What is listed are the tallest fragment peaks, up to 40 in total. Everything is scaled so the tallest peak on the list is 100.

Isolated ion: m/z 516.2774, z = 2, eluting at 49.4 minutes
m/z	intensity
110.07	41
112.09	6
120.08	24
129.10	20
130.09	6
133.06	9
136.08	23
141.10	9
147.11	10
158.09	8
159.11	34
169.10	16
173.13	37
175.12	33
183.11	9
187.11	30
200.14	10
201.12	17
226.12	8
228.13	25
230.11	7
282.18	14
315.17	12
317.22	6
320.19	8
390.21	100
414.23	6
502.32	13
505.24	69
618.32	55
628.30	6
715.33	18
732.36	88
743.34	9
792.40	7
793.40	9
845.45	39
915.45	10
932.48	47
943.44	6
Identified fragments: 175.12 = y1+, 390.21 = y4+, 505.24 = y5+, 618.32 = y6+, 732.36 = y7+, 845.45 = y8+, 932.48 = y9+, 187.11 = b2+, 414.23 = b4+, 158.09 = y1-NH3+, 715.33 = y7-NH3+, 915.45 = y9-NH3+, 169.10 = b2-H2O+, 282.18 = b3-H2O+, 159.11 = a2+, 173.13 = int. SL-CO, 183.11 = int. SL-H2O, 200.14 = int. LN-CO, 201.12 = int. SL, 228.13 = int. LN, 315.17 = int. SLN, 112.09 = imm. R-NH3
Proposed peptides:
- VSLNLDGTGR: very high
PTMs: none; Precursor mass error: -0.5 ppm; Backbone bonds with an ion: 7 of 9; Protein match: Imidazoleglycerol-phosphate dehydratase (hisB, Q1LIA8); Protein positions: 17-26; Neutral mass: 1030.540 Da; Residues whose order the peaks leave open: G7-G9

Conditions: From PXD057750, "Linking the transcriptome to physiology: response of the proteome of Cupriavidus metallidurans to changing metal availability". Species: Cupriavidus metallidurans CH34. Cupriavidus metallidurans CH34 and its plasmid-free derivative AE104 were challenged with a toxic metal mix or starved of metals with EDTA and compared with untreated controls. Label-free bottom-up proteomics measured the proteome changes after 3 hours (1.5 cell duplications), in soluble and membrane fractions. The sample: medium: Tris-buffered mineral salt medium with sodium gluconate. Proteins were digested with trypsin. For these measurements the instrument was Orbitrap Exploris 480 and fragmentation was done by HCD.